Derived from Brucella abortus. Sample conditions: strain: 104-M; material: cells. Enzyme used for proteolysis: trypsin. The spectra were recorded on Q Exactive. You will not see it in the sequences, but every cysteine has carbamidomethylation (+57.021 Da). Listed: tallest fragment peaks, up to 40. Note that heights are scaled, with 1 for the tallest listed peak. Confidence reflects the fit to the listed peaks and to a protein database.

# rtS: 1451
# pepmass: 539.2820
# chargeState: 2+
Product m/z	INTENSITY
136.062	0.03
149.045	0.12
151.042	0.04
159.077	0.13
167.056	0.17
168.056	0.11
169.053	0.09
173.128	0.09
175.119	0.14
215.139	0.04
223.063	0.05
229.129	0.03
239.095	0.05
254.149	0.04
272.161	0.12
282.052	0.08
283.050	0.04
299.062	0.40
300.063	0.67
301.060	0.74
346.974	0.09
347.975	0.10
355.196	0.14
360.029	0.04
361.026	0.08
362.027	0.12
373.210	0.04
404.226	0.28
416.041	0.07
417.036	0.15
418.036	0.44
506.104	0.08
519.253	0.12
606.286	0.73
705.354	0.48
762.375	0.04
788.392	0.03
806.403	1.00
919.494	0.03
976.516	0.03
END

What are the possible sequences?
TGITVSDSAAR (99%)

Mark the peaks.
159.077 -> b2, 175.119 -> y1, 215.139 -> internal IT, 229.129 -> y2-NH3, 254.149 -> b3-H2O, 272.161 -> b3, 355.196 -> b4-H2O, 373.210 -> b4, 404.226 -> y4, 519.253 -> y5, 606.286 -> y6, 705.354 -> y7, 788.392 -> y8-H2O, 806.403 -> y8, 919.494 -> y9, 976.516 -> y10

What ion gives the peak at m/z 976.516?
For m/z 976.516, the assignment is y10: the last 10 residues (GITVSDSAAR), charge 1+.

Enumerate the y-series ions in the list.
y1, y4, y5, y6, y7, y8, y9 and y10.

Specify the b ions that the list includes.
b2, b3 and b4.